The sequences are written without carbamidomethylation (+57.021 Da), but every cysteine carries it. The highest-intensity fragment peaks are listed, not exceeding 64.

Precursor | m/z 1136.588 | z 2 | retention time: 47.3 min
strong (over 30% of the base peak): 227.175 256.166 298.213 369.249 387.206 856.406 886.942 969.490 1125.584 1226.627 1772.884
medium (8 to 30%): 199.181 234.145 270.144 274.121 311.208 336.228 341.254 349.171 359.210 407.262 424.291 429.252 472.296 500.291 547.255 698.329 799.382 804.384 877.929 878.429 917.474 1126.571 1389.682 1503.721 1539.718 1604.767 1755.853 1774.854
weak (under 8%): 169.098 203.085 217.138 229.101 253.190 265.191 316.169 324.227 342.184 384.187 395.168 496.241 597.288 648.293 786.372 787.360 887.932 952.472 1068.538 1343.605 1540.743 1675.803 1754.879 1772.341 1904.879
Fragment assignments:
169.098: int(PA)
199.181: a2
203.085: int(AM)
227.175: b2
229.101: int(MP)
234.145: y2
256.166: int(LAA)
270.144: int(PAT)
274.121: int(AAM)
298.213: b3
341.254: a4
349.171: y3
369.249: b4
384.187: int(PATN)
387.206: int(LAAM)
472.296: a5
496.241: y4
500.291: b5
547.255: int(PATNY)
597.288: y5
698.329: y6
799.382: y7
856.406: y8
877.929: y17-H2O²⁺
878.429: y17-NH3²⁺
886.942: y17²⁺
952.472: y18²⁺
969.490: y9
1125.584: y11
1226.627: y12
1389.682: y13
1503.721: y14
1604.767: y15
1675.803: y16
1754.879: y17-H2O
1755.853: y17-NH3
1772.884: y17
Proposed sequence: ILAAMPATNYTGVIGTTTFDSK
ID confidence: high, 99%
Lower-ranked matches: nothing close
PTMs: none | Elemental formula: C101H162N24O33S | Monoisotopic mass: 2271.1457 Da | Matched intensity: 78% | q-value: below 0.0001 | Precursor neutral mass: 2271.161 Da

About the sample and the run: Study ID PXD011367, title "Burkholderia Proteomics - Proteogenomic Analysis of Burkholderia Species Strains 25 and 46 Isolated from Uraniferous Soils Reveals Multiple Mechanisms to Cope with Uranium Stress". The sample comes from Burkholderia sp. H5.7(2011). Recorded for this sample: strain: SRS-46; genome: SAMN08567954; material: cells; treatment: untreated (no uranium); dose: 0 µM uranium; time: 1 day; medium: 4 M medium with 0.04% yeast extract. Proteolytic enzyme: trypsin. Tandem mass spectra were obtained on Q Exactive.